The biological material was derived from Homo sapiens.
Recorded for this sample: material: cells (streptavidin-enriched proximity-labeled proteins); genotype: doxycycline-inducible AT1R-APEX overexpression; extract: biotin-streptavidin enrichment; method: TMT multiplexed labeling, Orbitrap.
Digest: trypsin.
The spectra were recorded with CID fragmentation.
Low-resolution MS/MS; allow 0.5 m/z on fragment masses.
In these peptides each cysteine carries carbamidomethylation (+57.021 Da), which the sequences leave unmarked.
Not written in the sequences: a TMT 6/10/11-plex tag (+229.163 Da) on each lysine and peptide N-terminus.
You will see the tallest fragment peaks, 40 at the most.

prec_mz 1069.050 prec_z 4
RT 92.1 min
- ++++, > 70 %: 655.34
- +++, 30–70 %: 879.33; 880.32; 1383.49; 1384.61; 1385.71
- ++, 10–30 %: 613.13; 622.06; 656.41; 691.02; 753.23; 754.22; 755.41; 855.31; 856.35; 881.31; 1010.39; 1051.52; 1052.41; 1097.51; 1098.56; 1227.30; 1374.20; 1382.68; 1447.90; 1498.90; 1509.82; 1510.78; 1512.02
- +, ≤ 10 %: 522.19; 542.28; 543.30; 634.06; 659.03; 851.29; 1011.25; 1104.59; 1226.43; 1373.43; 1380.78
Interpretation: QALIPVDEDGLEPQVCVIELGGTVGDIESMPFIEAFR
Est. probability: 90%
Other possibilities: none
Modified residues: only the fixed ones | Chemical formula: C187[13C]4H303N44[15N]O61S2 | Monoisotopic mass: 4272.1537 Da | Share of listed intensity explained: 49% | Bonds covered: 10 of 36 | Protein: CTP synthase 1 (CTPS1, P17812) | Residues: 128-164 | Organism: Homo sapiens | Neutral mass: 4272.171 Da | Order not fixed by the main ion series: Q1-L3, P5-V6, D7-L11, P13-I27, P31-I33, E34-R37
Fragment assignments: 522.19 = y4, 542.28 = b3, 655.34 = b4, 656.41 = b4 isotope, 691.02 = b11++, 851.29 = b6, 879.33 = y7, 880.32 = y7 isotope, 1010.39 = y8, 1011.25 = y8 isotope, 1097.51 = y9, 1226.43 = y10, 1380.78 = b11, 1382.68 = y25++, 1509.82 = b12, 1510.78 = b12 isotope